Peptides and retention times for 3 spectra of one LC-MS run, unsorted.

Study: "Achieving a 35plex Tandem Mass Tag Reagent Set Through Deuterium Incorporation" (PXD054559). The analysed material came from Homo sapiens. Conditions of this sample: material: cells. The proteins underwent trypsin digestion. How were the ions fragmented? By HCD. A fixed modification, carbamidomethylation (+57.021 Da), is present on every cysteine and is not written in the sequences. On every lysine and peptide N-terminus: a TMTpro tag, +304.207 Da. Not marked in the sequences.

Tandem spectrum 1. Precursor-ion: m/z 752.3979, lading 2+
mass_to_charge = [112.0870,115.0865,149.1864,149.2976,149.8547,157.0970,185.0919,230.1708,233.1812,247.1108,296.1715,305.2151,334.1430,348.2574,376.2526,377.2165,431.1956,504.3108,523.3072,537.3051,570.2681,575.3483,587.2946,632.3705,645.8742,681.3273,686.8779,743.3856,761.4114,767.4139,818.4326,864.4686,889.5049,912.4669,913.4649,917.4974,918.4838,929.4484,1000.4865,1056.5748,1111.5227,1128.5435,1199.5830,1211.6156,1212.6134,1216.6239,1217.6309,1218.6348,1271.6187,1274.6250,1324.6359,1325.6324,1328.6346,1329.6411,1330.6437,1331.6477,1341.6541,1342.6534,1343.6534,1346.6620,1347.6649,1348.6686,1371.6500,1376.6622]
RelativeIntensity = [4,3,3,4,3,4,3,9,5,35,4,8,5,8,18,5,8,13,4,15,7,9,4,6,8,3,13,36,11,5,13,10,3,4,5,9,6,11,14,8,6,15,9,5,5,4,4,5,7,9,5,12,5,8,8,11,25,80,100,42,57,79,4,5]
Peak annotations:
mz,ion
247.1108,y2
334.1430,y3
431.1956,y4
587.2946,y5
743.3856,y7
929.4484,y9
1000.4865,y10
1128.5435,y11
376.2526,b1
504.3108,b2
575.3483,b3
632.3705,b4
761.4114,b5
818.4326,b6
917.4974,b7
537.3051,b8++
570.2681,y5-NH3
1111.5227,y11-NH3
1056.5748,b8-NH3
348.2574,a1
889.5049,a7
112.0870,immonium R-NH3
305.2151,cleaved tag
Putative peptide: AQAGEGVRPSPM (secure)
Retention time: 18.3 min

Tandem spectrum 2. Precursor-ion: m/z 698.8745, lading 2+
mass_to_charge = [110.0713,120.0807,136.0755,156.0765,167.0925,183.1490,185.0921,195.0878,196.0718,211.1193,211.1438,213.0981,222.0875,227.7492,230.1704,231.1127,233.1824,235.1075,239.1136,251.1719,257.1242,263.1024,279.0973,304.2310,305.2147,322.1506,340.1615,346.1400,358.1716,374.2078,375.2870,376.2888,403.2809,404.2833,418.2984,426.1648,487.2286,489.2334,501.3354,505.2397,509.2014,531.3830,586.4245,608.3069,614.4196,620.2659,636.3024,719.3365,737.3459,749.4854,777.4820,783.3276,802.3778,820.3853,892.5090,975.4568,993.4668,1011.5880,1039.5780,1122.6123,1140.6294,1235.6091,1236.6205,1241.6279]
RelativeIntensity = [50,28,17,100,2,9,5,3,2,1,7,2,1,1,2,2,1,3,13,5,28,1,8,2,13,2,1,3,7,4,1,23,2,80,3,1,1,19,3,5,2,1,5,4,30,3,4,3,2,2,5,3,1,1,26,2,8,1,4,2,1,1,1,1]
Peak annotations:
mz,ion
156.0765,y1
257.1242,y2
358.1716,y3
505.2397,y4
620.2659,y5
783.3276,y6
993.4668,y8
404.2833,b1
501.3354,b2
614.4196,b3
777.4820,b4
892.5090,b5
1039.5780,b6
1140.6294,b7
239.1136,y2-H2O
340.1615,y3-H2O
487.2286,y4-H2O
975.4568,y8-H2O
1122.6123,b7-H2O
376.2888,a1
586.4245,a3
749.4854,a4
1011.5880,a6
183.1490,internal PI-CO
211.1438,internal PI
235.1075,internal DF-CO
263.1024,internal DF
279.0973,internal YD
374.2078,internal PIY
426.1648,internal YDF
489.2334,internal PIYD
636.3024,internal PIYDF
737.3459,internal PIYDFT
110.0713,immonium H
120.0807,immonium F
136.0755,immonium Y
305.2147,cleaved tag
Putative peptide: VPIYDFTTH (secure)
Retention time: 60.7 min

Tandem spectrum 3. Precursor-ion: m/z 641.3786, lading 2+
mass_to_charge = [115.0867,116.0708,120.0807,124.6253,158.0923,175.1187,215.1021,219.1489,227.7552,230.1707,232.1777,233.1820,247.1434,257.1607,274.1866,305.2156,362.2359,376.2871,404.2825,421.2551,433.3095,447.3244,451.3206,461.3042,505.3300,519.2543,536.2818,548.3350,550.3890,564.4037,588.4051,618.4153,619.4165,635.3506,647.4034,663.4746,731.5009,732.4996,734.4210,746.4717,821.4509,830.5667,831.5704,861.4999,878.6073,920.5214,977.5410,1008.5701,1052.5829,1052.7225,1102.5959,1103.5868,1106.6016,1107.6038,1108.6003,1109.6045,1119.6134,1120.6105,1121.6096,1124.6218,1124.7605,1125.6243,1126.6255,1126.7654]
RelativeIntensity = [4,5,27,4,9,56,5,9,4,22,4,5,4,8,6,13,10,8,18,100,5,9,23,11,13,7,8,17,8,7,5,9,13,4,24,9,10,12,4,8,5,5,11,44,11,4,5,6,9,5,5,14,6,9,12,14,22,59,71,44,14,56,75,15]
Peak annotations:
mz,ion
175.1187,y1
274.1866,y2
421.2551,y3
536.2818,y4
635.3506,y5
734.4210,y6
821.4509,y7
920.5214,y8
362.2359,b1
461.3042,b2
548.3350,b3
647.4034,b4
746.4717,b5
861.4999,b6
1008.5701,b7
158.0923,y1-NH3
257.1607,y2-NH3
519.2543,y4-NH3
433.3095,a2
120.0807,immonium F
305.2156,cleaved tag
Putative peptide: GVSVVDFVR (secure)
Retention time: 57.1 min